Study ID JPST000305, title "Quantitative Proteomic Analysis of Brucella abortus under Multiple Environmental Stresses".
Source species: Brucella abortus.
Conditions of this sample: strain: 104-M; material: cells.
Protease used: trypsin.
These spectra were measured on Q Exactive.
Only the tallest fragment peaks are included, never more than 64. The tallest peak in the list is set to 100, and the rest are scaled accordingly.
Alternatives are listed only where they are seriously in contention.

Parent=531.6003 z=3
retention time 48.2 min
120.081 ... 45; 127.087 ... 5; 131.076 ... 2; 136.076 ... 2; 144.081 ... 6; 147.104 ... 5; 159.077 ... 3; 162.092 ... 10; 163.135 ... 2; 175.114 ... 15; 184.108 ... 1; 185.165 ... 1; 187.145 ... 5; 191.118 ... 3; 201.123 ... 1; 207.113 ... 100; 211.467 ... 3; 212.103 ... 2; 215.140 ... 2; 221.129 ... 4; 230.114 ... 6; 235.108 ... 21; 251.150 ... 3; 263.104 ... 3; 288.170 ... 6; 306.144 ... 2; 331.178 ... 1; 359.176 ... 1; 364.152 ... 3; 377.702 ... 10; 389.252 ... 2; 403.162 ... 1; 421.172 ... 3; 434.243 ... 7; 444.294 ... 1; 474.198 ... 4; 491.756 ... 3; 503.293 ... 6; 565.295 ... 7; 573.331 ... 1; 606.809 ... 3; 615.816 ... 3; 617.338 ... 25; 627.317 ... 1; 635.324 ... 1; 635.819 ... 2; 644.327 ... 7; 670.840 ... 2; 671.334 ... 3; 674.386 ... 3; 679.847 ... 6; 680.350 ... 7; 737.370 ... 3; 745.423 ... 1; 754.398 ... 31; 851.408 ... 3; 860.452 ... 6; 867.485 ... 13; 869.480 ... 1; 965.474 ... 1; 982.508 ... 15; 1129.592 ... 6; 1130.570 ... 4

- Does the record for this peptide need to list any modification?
  Modifications to report: none.

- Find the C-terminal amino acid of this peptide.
  R, arginine.

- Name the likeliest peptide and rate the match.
  SFAGTFDLHNNTLR (99%)

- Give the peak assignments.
  - immonium F, 120.081
- GT internal, 159.077
- TL-CO internal, 187.145
- a2, 207.113
- AGT-H2O internal, 212.103
- TL internal, 215.140
- AGT internal, 230.114
- b2, 235.108
- LH internal, 251.150
- FD internal, 263.104
- b3, 306.144
- TFD internal, 364.152
- y6++, 377.702
- y3, 389.252
- GTFD internal, 421.172
- y7++, 434.243
- y8++, 491.756
- y4, 503.293
- y9++, 565.295
- y10-H2O++, 606.809
- y10++, 615.816
- y5, 617.338
- y11-H2O++, 635.324
- y11-NH3++, 635.819
- y11++, 644.327
- y12-H2O++, 670.840
- y12-NH3++, 671.334
- y12++, 679.847
- y12++ iso1, 680.350
- y6-NH3, 737.370
- y6, 754.398
- y7, 867.485
- y8-NH3, 965.474
- y8, 982.508

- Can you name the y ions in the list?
  y3, y4, y5, y6, y7, y8, y9, y10, y11 and y12.

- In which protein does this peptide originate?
  Peptide chain release factor 3 (prfC, Q576Q3), residues 175 to 188.

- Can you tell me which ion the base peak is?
  Ion a2 is the peak at m/z 207.113: the first 2 residues (SF), charge 1+, minus CO.

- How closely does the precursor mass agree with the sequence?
  Expected m/z 531.5987; deviation +3.0 ppm.